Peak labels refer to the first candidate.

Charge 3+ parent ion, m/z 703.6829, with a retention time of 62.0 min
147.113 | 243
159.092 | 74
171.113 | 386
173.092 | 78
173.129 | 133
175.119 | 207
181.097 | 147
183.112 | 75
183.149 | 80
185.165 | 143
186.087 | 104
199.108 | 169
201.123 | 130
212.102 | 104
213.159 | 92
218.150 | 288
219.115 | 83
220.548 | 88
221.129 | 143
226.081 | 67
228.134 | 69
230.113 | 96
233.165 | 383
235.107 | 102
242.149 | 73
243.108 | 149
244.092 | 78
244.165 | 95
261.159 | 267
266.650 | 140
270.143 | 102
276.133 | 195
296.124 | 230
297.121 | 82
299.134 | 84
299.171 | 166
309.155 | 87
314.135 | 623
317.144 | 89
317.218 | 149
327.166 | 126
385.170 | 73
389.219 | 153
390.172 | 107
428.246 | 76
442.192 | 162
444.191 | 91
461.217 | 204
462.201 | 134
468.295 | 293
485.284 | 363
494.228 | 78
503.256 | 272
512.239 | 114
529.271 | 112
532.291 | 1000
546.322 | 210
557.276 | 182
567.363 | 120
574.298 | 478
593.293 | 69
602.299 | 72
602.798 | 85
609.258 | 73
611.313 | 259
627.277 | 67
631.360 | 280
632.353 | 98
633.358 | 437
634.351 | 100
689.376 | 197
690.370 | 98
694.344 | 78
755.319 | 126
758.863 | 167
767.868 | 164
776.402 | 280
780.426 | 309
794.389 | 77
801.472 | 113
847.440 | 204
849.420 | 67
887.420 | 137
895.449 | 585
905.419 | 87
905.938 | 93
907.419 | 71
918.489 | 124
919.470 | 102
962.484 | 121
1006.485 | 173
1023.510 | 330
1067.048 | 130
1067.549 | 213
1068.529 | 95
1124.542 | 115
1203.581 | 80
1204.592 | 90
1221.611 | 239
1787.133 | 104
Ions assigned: 173.092 = b2 | 175.119 = y1 | 212.102 = b3-18 | 230.113 = b3 | 266.650 = y4^2 | 299.134 = b4-18 | 317.144 = b4 | 462.201 = b5-18 | 468.295 = y4-64 | 532.291 = y4 | 567.363 = y5-64 | 593.293 = b6 | 631.360 = y5 | 801.472 = y7
Interpretation: ATGSYIAGTNGNSNGLVPM(ox)LR (90%)
Chemical formula: C88H145N27O31S
Theoretical neutral mass: 2108.0321 Da
Cleavages seen: 8 of 20
From protein: Ribonucleoside-diphosphate reductase large subunit (RRM1, P23921)
Protein's organism: Homo sapiens
Precursor neutral mass: 2108.027 Da
Order not fixed by the main ion series: A1-T2, Y5-I6, A7-N14, G15-L16, P18-L20

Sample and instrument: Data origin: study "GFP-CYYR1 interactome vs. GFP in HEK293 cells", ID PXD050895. The sample is from Homo sapiens. The sample: strain: HEK293; material: cell lysate; extract: GFP-Trap affinity pull-down. The digesting enzyme was trypsin. Run on Q Exactive HF-X, fragmented with HCD.